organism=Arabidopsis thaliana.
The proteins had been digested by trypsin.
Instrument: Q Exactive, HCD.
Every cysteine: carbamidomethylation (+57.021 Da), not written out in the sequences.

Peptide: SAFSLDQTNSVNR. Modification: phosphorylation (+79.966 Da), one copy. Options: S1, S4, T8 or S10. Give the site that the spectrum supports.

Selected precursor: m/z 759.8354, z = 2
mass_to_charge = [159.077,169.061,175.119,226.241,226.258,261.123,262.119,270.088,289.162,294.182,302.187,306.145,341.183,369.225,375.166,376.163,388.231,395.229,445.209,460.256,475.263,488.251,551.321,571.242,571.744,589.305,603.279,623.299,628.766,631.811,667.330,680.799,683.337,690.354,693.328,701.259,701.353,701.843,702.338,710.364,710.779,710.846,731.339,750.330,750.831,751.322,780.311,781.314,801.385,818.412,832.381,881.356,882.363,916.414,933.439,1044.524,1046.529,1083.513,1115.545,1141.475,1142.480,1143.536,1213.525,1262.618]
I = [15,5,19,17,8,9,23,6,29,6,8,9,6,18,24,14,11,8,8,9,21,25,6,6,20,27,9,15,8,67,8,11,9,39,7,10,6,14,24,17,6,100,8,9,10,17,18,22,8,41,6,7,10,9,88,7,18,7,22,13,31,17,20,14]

Modified at S4: SAFS[Phospho]LDQTNSVNR. For b2+ at 159.077, y11++ at 680.799 and y10+ at 1213.525, S4 gives a match and placement on S1 gives none. Agreement with y6+ at 690.354, y7+ at 818.412 and y8+ at 933.439 is found for S4 but not for T8. Supporting ion data: y6+ at 690.354, y7+ at 818.412 and y8+ at 933.439. Fit: S4, not S10.

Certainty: secure, 99%
Interpreted peaks: 159.077 is b2+, 175.119 is y1+, 289.162 is y2+, 306.145 is b3+, 375.166 is b4-H3PO4+, 388.231 is y3+, 475.263 is y4+, 488.251 is b5-H3PO4+, 589.305 is y5+, 603.279 is b6-H3PO4+, 631.811 is y11-H3PO4++, 667.330 is y12-H3PO4++, 680.799 is y11++, 690.354 is y6+, 701.259 is b6+, 710.846 is p-H3PO4++, 731.339 is b7-H3PO4+, 750.831 is p-H2O++, 751.322 is p-NH3++, 801.385 is y7-NH3+, 818.412 is y7+, 832.381 is b8-H3PO4+, 916.414 is y8-NH3+, 933.439 is y8+, 1046.529 is y9+, 1115.545 is y10-H3PO4+, 1213.525 is y10+, 1262.618 is y11-H3PO4+